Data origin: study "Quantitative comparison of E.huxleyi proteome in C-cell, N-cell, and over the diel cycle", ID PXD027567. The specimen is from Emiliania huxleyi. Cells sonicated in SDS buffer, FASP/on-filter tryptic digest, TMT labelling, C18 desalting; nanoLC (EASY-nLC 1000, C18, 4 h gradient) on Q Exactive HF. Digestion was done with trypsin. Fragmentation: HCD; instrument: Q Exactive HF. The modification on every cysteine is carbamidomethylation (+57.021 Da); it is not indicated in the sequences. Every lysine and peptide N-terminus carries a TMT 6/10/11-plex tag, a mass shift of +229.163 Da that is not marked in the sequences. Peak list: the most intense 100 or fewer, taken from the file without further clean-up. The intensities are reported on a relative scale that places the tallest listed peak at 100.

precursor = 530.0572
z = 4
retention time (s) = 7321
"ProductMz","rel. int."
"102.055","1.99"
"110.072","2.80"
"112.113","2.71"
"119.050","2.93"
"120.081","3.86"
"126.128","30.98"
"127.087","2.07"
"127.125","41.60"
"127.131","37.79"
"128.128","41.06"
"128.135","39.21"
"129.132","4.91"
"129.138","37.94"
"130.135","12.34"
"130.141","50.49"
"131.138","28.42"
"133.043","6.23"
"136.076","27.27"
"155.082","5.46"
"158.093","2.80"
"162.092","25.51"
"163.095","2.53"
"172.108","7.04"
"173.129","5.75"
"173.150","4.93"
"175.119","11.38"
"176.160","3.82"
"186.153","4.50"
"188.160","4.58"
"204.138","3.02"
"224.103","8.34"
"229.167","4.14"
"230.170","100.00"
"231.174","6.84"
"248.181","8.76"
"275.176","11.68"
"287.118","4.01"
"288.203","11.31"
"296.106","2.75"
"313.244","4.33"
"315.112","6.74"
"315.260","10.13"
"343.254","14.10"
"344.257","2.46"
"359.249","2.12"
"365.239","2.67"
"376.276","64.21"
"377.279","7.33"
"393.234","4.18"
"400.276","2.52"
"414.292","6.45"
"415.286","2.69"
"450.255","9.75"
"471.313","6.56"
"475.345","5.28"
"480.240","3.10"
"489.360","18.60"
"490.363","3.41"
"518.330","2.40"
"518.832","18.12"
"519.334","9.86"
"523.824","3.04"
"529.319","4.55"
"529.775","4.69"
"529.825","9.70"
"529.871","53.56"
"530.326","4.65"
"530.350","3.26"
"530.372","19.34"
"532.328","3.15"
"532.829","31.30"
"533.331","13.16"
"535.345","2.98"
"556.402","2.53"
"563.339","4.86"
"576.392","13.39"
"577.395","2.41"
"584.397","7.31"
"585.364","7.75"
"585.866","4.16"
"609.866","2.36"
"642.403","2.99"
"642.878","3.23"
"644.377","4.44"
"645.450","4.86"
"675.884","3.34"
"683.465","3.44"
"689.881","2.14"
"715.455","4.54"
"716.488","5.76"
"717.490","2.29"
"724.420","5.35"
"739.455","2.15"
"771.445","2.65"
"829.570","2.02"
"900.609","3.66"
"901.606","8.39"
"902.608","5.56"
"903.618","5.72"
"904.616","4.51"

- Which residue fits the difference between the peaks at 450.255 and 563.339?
  The distance between the peaks is 113.084, which fits the residue mass of leucine or isoleucine (L/I), 113.084.

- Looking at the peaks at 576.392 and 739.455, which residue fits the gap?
  Observed difference: 163.063. Matching residue: tyrosine (Y). Residue mass: 163.063.

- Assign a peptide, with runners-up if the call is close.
  YGLSGKPGCYSLK
How sure: secure

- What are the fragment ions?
  y1 at 376.276; y2 at 489.360; y3 at 576.392; y4 at 739.455; b1 at 393.234; b2 at 450.255; b3 at 563.339; b6++ at 532.829; b8++ at 609.866; b9++ at 689.881; y1-NH3 at 359.249; b6-H2O++ at 523.824; a1 at 365.239; a3 at 535.345; internal PGC at 315.112; Imm-C(cam) at 133.043; Imm-Y at 136.076; cleaved tag at 230.170; reporter at 126.128; reporter at 127.125; reporter at 127.131; reporter at 128.128; reporter at 128.135; reporter at 129.132; reporter at 129.138; reporter at 130.135; reporter at 130.141; reporter at 131.138; cleaved tag 13C at 231.174; y1 13C at 377.279; y2 13C at 490.363; b6++ 13C at 533.331; y3 13C at 577.395

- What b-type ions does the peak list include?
  b1, b2, b3, b6, b8 and b9.